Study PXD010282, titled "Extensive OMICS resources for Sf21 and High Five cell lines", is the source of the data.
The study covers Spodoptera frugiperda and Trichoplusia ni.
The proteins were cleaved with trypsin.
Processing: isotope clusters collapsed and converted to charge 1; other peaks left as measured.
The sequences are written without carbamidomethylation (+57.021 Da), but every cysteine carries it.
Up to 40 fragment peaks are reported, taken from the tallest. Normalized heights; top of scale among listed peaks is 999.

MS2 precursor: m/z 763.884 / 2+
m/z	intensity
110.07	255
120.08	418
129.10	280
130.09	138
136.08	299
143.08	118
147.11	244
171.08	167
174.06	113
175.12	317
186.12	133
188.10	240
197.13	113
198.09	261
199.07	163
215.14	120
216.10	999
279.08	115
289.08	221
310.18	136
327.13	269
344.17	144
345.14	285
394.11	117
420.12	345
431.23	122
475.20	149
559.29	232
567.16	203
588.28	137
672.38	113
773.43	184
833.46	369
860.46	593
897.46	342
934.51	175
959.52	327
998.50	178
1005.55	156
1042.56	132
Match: NTELATPVM(+15.99)MLYK
Probability: 0.55
Other possibilities: NTELATPVMM(+15.99)LYK, 0.45
Too few site-determining ions to place the modification firmly.
Labelled peaks under the best match: 147.11 = y(1); 310.18 = y(2); 897.46 = y(7); 998.50 = y(8); 216.10 = b(2); 345.14 = b(3); 129.10 = y(1)-H2O; 130.09 = y(1)-NH3; 833.46 = y(7)-CH4SO; 934.51 = y(8)-CH4SO; 1005.55 = y(9)-CH4SO; 198.09 = b(2)-H2O; 199.07 = b(2)-NH3; 327.13 = b(3)-H2O; 188.10 = a(2); 344.17 = PVM(+15.99) internal; 475.20 = PVM(+15.99)M internal; 588.28 = PVM(+15.99)ML internal; 136.08 = imm. Y